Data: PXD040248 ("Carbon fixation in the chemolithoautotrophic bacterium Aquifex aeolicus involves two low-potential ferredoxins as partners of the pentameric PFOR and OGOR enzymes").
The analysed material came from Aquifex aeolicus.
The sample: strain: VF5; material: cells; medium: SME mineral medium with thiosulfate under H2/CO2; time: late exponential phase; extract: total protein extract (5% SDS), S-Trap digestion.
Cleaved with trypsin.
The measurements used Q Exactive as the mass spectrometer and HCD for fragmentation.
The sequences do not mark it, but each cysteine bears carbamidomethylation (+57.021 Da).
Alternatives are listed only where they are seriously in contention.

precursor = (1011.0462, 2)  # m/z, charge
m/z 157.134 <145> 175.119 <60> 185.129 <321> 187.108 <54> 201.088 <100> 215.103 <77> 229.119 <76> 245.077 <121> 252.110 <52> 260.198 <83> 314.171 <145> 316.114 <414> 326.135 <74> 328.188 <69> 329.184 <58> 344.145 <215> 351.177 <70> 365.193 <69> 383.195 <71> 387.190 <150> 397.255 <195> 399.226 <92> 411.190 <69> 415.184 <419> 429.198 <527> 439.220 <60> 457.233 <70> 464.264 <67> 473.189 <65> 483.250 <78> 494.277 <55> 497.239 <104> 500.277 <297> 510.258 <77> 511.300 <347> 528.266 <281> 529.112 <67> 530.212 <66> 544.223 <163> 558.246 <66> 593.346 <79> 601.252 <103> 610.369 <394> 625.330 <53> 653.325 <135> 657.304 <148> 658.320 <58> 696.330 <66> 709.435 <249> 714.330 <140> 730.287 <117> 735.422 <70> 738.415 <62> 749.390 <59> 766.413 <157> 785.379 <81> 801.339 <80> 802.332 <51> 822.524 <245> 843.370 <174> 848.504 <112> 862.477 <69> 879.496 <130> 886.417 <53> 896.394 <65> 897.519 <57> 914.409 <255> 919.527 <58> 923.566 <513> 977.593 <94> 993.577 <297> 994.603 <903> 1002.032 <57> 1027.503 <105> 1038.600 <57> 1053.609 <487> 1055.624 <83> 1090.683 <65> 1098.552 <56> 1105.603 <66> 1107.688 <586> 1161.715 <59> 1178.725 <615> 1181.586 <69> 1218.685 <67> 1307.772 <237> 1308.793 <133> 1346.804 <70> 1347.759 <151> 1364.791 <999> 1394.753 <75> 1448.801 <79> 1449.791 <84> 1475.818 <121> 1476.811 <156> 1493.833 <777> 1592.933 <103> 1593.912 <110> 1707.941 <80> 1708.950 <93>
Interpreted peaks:
- 260.198: y2 +IK
- 397.255: y3 +H
- 511.300: y4 +N
- 610.369: y5 +V
- 709.435: y6 +V
- 822.524: y7 +L
- 923.566: y8 +T
- 994.603: y9 +A
- 1107.688: y10 +L
- 1178.725: y11 +A
- 1307.772: y12 +E
- 1364.791: y13 +G
- 1493.833: y14 +E
- 1707.941: y16 +DV
- 185.129: b2 +IA
- 314.171: b3 +E
- 429.198: b4 +D
- 528.266: b5 +V
- 657.304: b6 +E
- 714.330: b7 +G
- 843.370: b8 +E
- 914.409: b9 +A
- 1027.503: b10 +L
- 494.277: y4-NH3
- 593.346: y5-NH3
- 1347.759: y13-NH3
- 1475.818: y14-H2O
- 1476.811: y14-NH3
- 738.415: y14-H2O^2
- 411.190: b4-H2O
- 510.258: b5-H2O
- 896.394: b9-H2O
- 157.134: a2
- 886.417: a9
- 187.108: int(DV-CO)
- 201.088: int(AE)
- 215.103: int(DV)
- 229.119: int(VE)
- 245.077: int(ED)
- 252.110: int(NH)
- 316.114: int(AED)
- 326.135: int(EDV-H2O)
- 344.145: int(EDV)
- 351.177: int(VNH)
- 365.193: int(NHI)
- 415.184: int(AEDV)
- 464.264: int(VNHI)
- 473.189: int(EDVE)
- 1708.950: y16+i
Top candidate: IAEDVEGEALATLVVNHIK (prob. 99%)
Mods: none
Formula: C89H149N23O30
Calculated mass: 2020.0841 Da
Precursor mass error: -3.1 ppm
Intensity explained: 69%
Bond coverage: 16 of 18
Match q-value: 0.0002
Order not shown by the fragments: I1-A2, I18-K19